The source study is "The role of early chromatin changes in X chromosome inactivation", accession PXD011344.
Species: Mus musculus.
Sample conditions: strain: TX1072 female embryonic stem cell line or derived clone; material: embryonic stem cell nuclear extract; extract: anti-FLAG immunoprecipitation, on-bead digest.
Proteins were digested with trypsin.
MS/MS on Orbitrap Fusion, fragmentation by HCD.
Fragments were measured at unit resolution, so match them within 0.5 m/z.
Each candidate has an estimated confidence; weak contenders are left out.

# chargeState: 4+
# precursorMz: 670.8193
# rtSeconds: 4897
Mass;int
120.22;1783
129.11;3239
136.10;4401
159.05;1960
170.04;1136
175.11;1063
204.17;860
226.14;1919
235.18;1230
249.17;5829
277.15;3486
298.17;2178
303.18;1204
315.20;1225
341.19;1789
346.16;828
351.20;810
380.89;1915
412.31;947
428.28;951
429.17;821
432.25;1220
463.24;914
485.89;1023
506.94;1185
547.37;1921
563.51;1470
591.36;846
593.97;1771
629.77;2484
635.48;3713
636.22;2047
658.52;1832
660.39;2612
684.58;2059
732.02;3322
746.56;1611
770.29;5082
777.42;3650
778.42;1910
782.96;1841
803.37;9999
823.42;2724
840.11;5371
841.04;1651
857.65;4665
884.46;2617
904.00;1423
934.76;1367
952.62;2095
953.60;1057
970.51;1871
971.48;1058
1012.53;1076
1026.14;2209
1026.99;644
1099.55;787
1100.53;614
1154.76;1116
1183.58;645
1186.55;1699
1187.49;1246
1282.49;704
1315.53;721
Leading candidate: WKISFDPQDTFESEFYLDEKR (near certain, 99%)
Calculated monoisotopic mass: 2679.2493 Da | Precursor error: -0.4 ppm | Share of listed intensity explained: 44% | Order not fixed by the main ion series: W1-K2, S4-D6, D9-T10, S13-E14
Interpreted peaks:
m/z 120.22: immonium F
m/z 136.10: immonium Y
m/z 159.05: immonium W
m/z 175.11: y1+
m/z 298.17: b2-NH3+
m/z 303.18: y2+
m/z 315.20: b2+
m/z 412.31: y6++
m/z 428.28: b3+
m/z 432.25: y3+
m/z 485.89: y7++
m/z 547.37: y4+
m/z 593.97: y9++
m/z 635.48: y15+++
m/z 658.52: y10++
m/z 660.39: y5+
m/z 732.02: y11++
m/z 777.42: b6+
m/z 778.42: b6+ 13C
m/z 823.42: y6+
m/z 840.11: y13++
m/z 904.00: y14++
m/z 952.62: y15++
m/z 970.51: y7+
m/z 971.48: y7+ 13C
m/z 1183.58: y19++
m/z 1186.55: y9+
m/z 1187.49: y9+ 13C
m/z 1315.53: y10+